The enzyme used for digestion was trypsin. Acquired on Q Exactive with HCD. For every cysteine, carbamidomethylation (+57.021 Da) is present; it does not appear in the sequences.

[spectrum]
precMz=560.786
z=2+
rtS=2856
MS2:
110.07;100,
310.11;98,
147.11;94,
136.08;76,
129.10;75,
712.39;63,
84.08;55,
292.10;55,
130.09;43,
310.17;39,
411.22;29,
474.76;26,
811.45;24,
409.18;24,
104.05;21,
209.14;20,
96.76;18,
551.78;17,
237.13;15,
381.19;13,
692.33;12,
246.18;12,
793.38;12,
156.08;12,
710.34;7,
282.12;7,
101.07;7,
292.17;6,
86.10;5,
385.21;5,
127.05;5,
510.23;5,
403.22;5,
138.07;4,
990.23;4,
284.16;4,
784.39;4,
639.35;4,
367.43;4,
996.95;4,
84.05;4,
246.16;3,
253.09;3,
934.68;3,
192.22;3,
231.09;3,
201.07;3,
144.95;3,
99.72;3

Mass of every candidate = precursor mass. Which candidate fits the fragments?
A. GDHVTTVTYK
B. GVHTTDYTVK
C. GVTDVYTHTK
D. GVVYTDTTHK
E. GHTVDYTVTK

A, i.e. GDHVTTVTYK.

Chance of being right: 99%
Marked peaks: {"110.07": "Imm-H", "310.11": "b3", "147.11": "y1", "136.08": "Imm-Y", "129.10": "y1-H2O", "712.39": "y6", "84.08": "Imm-K-NH3", "292.10": "b3-H2O", "130.09": "y1-NH3", "310.17": "y2", "411.22": "y3", "474.76": "y8++", "811.45": "y7", "409.18": "b4", "209.14": "internal HV-CO", "551.78": "precursor-H2O++", "237.13": "internal HV", "381.19": "a4", "692.33": "b7-H2O", "793.38": "b8-H2O", "710.34": "b7", "282.12": "a3", "292.17": "y2-H2O", "510.23": "b5", "403.22": "internal TTVT", "253.09": "internal DH"}